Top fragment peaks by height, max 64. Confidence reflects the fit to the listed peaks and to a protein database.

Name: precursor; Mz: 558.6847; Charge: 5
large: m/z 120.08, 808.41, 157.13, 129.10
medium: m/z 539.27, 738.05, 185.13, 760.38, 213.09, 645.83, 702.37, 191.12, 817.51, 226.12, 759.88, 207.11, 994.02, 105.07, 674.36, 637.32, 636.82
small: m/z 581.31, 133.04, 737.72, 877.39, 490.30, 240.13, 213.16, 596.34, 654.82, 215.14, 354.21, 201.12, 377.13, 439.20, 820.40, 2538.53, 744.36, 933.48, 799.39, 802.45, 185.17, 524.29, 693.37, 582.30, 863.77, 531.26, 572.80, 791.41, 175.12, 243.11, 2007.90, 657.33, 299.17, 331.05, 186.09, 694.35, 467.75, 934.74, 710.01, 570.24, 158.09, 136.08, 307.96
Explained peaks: y5 = 674.36, y6 +K = 802.45, y7 +M = 933.48, y9²⁺ +DL = 581.31, y10²⁺ +E = 645.83, y11²⁺ +L = 702.37, y12²⁺ +D = 759.88, y13²⁺ +P = 808.41, y13³⁺ = 539.27, y18³⁺ = 737.72, b2 +IA = 185.13, b9²⁺ = 531.26, y1-H2O = 129.10, y5-NH3 = 657.33, y9-NH3²⁺ = 572.80, y10-H2O²⁺ = 636.82, y10-NH3²⁺ = 637.32, y11-H2O²⁺ = 693.37, y13-H2O²⁺ = 799.39, a2 = 157.13, internal-PD = 213.09, internal-PQ = 226.12, internal-NQ = 243.11, internal-PQK = 354.21, internal-PDLED = 570.24, internal-PQKEL = 596.34, immonium F = 120.08, immonium C(cam) = 133.04, y12²⁺ isotope = 760.38
Putative IDs:
1. IAFSC[+57.0215]PQKELPDLEDLMKRENQK, probability 99%
Molecular formula: C120H197N33O39S2
Explained intensity: 66%
Cleavages seen: 11 of 22
Source protein: Glyoxalase domain-containing protein 4 (GLOD4, Q9HC38)
Protein's organism: Homo sapiens
Neutral mass: 2788.387 Da

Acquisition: The specimen is from Homo sapiens. Cleavage enzyme: trypsin. Acquired with HCD fragmentation.